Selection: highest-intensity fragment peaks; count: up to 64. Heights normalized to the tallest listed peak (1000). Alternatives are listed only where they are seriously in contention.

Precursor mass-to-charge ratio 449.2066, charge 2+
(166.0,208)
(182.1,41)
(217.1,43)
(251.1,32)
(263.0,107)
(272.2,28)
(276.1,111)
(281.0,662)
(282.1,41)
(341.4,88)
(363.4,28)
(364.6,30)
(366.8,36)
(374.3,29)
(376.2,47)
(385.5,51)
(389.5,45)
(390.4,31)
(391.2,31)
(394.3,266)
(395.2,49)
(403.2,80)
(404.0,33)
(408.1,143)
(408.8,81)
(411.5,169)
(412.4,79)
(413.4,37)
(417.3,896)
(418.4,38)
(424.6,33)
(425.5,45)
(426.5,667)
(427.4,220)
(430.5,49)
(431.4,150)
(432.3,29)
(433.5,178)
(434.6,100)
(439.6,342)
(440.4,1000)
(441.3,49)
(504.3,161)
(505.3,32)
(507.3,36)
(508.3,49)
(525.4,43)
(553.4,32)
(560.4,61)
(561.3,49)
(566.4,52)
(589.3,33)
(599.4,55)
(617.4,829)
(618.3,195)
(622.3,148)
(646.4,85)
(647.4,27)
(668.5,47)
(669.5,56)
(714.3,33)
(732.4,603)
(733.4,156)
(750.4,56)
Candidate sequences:
1. M[Oxidation]KDLLDM[Oxidation]	0.99
Modifications: oxidation on M1 and oxidation on M7; Elemental formula: C36H64N8O14S2; Precursor error: +0.3 ppm; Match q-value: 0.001; Species: Clostridioides difficile; Precursor neutral mass: 896.399 Da; Order taken from the database: none
What each peak is:
166.0,y(1)
263.0,y(2)-H2O
276.1,b(2)
281.0,y(2)
391.2,b(3)
394.3,y(3)
395.2,y(3) isotope
440.4,p-H2O^2+
504.3,b(4)
505.3,b(4) isotope
507.3,y(4)
589.3,a(5)
599.4,b(5)-H2O
617.4,b(5)
618.3,b(5) isotope
622.3,y(5)
714.3,b(6)-H2O
732.4,b(6)
733.4,b(6) isotope
750.4,y(6)

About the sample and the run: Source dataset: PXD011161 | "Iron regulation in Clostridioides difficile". Sampled organism(s): Clostridioides difficile 050-P50-2011. Experimental condition: material: cells (cytoplasmic proteome); genotype: wild type; treatment: low iron; dose: 0.2 µM iron; time: exponential growth phase; medium: Clostridium difficile minimal medium (CDMM). Digest: trypsin. Fragmentation by CID; spectra measured on LTQ Orbitrap Elite. Fragment tolerance: 0.5 m/z.